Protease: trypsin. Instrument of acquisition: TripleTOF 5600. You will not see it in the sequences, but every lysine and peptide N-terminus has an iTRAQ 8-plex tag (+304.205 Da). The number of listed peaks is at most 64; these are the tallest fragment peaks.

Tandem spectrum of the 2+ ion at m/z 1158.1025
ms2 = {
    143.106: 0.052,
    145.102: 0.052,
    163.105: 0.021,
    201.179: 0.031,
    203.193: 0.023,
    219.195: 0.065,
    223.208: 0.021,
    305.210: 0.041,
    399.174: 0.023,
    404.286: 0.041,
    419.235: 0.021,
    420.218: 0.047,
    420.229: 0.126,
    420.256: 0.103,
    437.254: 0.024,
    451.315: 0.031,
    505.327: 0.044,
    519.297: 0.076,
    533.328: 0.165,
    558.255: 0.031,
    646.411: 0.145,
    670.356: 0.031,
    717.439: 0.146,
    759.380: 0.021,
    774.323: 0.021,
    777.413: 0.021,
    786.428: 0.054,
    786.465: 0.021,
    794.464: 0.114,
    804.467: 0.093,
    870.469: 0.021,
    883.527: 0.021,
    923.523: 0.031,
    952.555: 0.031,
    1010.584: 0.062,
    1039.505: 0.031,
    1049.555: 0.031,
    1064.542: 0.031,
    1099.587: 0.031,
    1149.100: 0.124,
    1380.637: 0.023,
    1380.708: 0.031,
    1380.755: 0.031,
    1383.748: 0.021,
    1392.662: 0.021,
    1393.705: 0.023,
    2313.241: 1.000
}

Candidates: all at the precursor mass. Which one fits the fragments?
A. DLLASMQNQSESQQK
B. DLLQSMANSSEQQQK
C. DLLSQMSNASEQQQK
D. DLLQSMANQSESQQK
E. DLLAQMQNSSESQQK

Answer: A

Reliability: almost certain
Marked peaks:
451.32: y1
794.46: y4
923.52: y5
1380.71: y9
533.33: b2
646.41: b3
717.44: b4
804.47: b5
786.47: b5-H2O
505.33: a2
1149.10: prec-H2O++